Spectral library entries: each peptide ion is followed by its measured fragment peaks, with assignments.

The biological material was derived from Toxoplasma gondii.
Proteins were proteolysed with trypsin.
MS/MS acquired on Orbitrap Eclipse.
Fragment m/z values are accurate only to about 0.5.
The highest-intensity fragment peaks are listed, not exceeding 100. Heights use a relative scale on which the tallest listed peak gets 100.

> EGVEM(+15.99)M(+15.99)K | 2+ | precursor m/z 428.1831
72.0;100 (immonium V)
84.0;50
102.0;44 (a1)
110.0;34
129.2;87 (y1-H2O)
130.1;11
141.1;11
147.1;15 (y1)
157.1;19
159.1;12
169.1;28 (b2-H2O)
175.1;16
187.1;14 (b2)
195.1;8
201.2;7
209.1;7
212.3;14
229.1;9
231.1;7
240.1;46
241.1;13
244.8;11
258.3;9 (a3)
259.2;10
263.2;7
268.2;15 (b3-H2O)
272.2;9
276.1;8
277.0;17
285.2;8
294.2;39 (y2)
295.1;12
312.0;9
313.4;9
314.3;8
317.1;14
319.0;9
327.1;10
327.8;9
329.2;7
331.8;11
333.8;12
334.9;17
346.5;10
350.0;8
355.2;17
360.1;11
361.0;11
369.7;17
370.9;7
376.0;10
377.3;44
378.2;22
382.8;19
384.3;9
385.8;10
387.2;14
388.0;10
392.2;11
393.3;9
394.2;7
397.1;18
398.1;8
400.1;9
401.4;7
404.9;10
406.0;8
408.1;7
410.1;10
410.9;14
412.9;11
416.2;9
422.0;28
422.7;26
424.2;22
425.3;10
441.3;47 (y3)
442.3;23
445.9;7
470.5;9
471.4;6
488.2;56
489.3;15
504.9;18
506.2;60
507.3;15
508.3;14
514.3;7
515.2;7
552.3;36
553.3;12
563.0;26
570.3;47 (y4)
571.3;18 (y4 iso1)
573.4;8
598.4;9
605.4;11
628.3;8
662.4;9
669.3;7 (y5)
Estimated confidence: confident, 99%

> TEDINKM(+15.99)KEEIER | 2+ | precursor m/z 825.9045
129.1;3
175.1;9 (y1)
201.1;2
203.2;4 (a2)
216.2;1
226.2;3
229.1;1
231.1;4 (b2)
243.2;5
304.2;2
328.1;1
343.2;1
346.2;19 (b3)
347.2;3
417.3;5 (y3)
431.2;4 (a4)
459.2;3 (b4)
460.2;2
507.7;2
540.0;2
546.3;5 (y4)
547.4;2 (y4 iso1)
556.5;4
565.0;5
573.4;3 (b5)
588.5;2
597.0;9 (y9^2)
599.4;3
613.0;2
621.5;9
644.7;2
652.4;1
653.6;11 (y10^2)
654.3;2
670.5;11
675.4;7 (y5)
676.5;2 (y5 iso1)
679.1;12
701.5;1
702.5;2
711.0;13 (y11^2)
712.3;2
719.6;2
730.5;2
734.9;2
736.1;1
743.6;3
745.6;1
746.7;2
747.6;3
748.7;1
751.6;3
756.1;4
760.0;1
761.4;2
762.5;1
764.2;2
766.2;2
767.5;8
768.6;4
772.1;3
773.3;1
774.1;1
775.7;3 (y12^2)
776.9;9
777.5;5
781.4;1
784.8;5
785.7;19
786.6;2
789.3;1
790.4;1
791.8;1
794.2;100
795.8;4
796.5;2
803.5;10 (y6)
804.5;4 (y6 iso1)
805.3;1
807.6;2
808.5;10
809.5;2
817.3;21 (p-H2O^2)
818.1;5
819.0;2
886.6;20
887.5;6
950.6;8 (y7)
951.6;2 (y7 iso1)
1014.6;5
1015.6;2
1078.7;4 (y8)
1079.7;2 (y8 iso1)
1111.8;2
1128.7;9
1129.7;3
1192.7;6 (y9)
1193.7;2 (y9 iso1)
1356.9;2
1357.8;1
Estimated confidence: confident, 99%

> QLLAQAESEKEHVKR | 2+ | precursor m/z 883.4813
110.0;12 (immonium H)
138.1;10
175.2;19 (y1)
197.1;9
214.1;10 (a2)
224.2;12 (b2-H2O)
233.2;10
246.1;9
258.2;12
286.1;9
330.2;11
353.3;8
355.2;9 (b3)
369.2;8
387.3;9
401.2;8
408.4;9 (b4-H2O)
460.9;9
462.4;10
489.5;14
507.1;12 (y8^2)
520.3;8
571.4;12 (y9^2)
575.1;8
587.1;15
597.5;13 (a6)
598.3;9
602.3;11
604.4;11
621.1;17
623.2;10
626.0;11
627.3;8
638.8;16
639.7;15
644.4;15
666.2;9
686.5;15
698.9;14
706.8;18 (y12^2)
715.2;9
718.3;11
722.5;17
725.3;15
729.6;15
741.4;11
746.2;10
751.5;8
755.6;10
763.5;9
783.6;8
814.5;9
815.5;9
819.4;37 (y14^2)
820.8;11
822.5;8
826.0;10
834.0;12
836.9;9
838.3;9
841.9;52
842.7;100
843.6;17
846.5;15
850.8;23
851.6;45
853.5;11
856.7;23
865.8;55
866.6;15
867.4;8
868.6;10
871.1;25
874.2;72 (p-H2O^2)
875.2;62
877.3;8
912.5;10
930.3;10
944.6;12
947.0;11
978.2;11
1006.4;13
1007.4;28
1012.7;11 (y8)
1051.5;11
1057.7;20
1064.6;9
1141.7;9 (y9)
1142.7;10
1159.3;9
1193.7;15
1194.7;23 (y10-H2O)
1212.7;10 (y10)
1297.8;9
1332.8;8
1340.8;17 (y11)
1394.9;8
1411.9;18 (y12)
1412.7;12 (y12 iso1)
1525.0;10 (y13)
Estimated confidence: confident, 98%